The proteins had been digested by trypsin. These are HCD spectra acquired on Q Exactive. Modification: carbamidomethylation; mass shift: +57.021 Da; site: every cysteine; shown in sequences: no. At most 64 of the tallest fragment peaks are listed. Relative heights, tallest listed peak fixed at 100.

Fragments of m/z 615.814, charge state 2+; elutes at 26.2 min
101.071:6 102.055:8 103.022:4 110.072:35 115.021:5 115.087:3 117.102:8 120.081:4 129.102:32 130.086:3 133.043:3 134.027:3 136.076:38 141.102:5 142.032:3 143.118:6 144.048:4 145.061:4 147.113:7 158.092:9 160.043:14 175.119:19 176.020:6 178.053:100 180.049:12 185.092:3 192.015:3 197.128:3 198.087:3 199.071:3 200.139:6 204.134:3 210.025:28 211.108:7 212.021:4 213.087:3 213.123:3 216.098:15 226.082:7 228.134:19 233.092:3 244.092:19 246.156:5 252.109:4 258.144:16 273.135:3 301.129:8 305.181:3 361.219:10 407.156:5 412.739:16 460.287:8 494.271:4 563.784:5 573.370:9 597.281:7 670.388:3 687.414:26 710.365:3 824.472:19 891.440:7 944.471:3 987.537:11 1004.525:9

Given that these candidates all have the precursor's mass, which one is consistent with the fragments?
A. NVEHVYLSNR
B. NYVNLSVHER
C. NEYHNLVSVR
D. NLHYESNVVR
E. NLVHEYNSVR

C fits best. b and y ions matched: 1 for A, 1 for B, 11 for C, 2 for D and 3 for E.

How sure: secure
Assigned peaks: imm E 102.055; imm H 110.072; imm Y 136.076; y1-NH3 158.092; y1 175.119; a2 216.098; b2-H2O 226.082; b2 244.092; y3 361.219; b3 407.156; y7 2+ 412.739; y4 460.287; y8 2+ 494.271; y5 573.370; y6-NH3 670.388; y6 687.414; y7 824.472; y8 987.537